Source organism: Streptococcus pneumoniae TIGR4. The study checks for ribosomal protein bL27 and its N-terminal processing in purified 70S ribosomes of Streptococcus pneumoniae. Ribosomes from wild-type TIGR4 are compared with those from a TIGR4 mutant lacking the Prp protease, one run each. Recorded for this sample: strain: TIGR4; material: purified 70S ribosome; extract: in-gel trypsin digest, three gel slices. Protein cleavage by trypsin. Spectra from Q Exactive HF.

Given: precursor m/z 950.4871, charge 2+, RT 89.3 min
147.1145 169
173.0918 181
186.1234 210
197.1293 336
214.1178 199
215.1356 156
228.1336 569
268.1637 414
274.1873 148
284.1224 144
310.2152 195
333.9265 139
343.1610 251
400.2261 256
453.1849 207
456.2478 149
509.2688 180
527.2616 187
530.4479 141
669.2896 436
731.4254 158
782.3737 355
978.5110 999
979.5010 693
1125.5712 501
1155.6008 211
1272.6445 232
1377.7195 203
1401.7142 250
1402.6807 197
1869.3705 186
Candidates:
1) ATINVEFFPVLC(cam)GSAFK (confident)
Monoisotopic mass: 1898.9601 Da; Matched intensity: 68%; Source protein: Elongation factor G (fusA, P64022); Protein positions: 247-263; Organism: Streptococcus pneumoniae; Precursor neutral mass: 1898.960 Da
Fragment ions:
978.5110: y9
228.1336: int IN
1125.5712: y10
669.2896: y6
268.1637: b3-H2O
782.3737: y7
197.1293: int PV
400.2261: b4
343.1610: int NVE
1401.7142: y12
1272.6445: y11
186.1234: int NV-CO
214.1178: int NV
527.2616: int PVLC(cam)G
173.0918: b2
509.2688: y5
147.1145: y1
456.2478: int INVE